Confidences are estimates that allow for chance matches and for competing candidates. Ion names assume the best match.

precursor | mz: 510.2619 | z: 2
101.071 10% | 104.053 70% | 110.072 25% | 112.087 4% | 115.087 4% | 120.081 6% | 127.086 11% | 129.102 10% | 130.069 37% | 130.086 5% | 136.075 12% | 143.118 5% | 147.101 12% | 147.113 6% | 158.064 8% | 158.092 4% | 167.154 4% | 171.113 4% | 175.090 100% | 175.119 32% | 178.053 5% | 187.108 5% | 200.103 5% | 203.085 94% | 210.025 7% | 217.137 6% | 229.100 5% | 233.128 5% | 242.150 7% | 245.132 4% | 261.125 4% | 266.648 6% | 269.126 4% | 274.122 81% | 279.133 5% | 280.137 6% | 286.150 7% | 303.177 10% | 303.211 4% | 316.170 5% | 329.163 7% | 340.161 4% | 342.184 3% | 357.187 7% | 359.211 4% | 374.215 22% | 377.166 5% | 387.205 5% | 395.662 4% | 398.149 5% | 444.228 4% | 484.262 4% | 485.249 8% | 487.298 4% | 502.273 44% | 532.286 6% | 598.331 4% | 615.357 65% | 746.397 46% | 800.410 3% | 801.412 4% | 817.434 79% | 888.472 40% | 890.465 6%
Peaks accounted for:
101.071 imm. Q
104.053 imm. M
112.087 imm. R-NH3
158.092 y1-NH3
175.090 a2
175.119 y1
200.103 internal QA
203.085 b2
217.137 internal ML-CO
242.150 internal LQ
245.132 internal ML
274.122 b3
286.150 y2-NH3
303.177 y2
316.170 internal AML
357.187 y3-NH3
374.215 y3
387.205 internal AAML
444.228 internal AMLQ
484.262 y4-H2O
485.249 y4-NH3
502.273 y4
598.331 y5-NH3
615.357 y5
746.397 y6
800.410 y7-NH3
817.434 y7
888.472 y8
Call: MAAMLQAQR (near certain, 99%)
PTMs: none | Intensity explained: 75% | Bonds covered: 8 of 8 | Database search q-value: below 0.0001 | Observed mass: 1018.509 Da | Order not fixed by the main ion series: none

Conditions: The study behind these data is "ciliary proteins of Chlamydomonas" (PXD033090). Organism(s): Chlamydomonas reinhardtii. Experimental condition: strain: 21gr (CC-1690, mt+); genotype: wild type; material: cilia. The sample was digested using trypsin. Note that the data were acquired on Q Exactive HF with HCD fragmentation.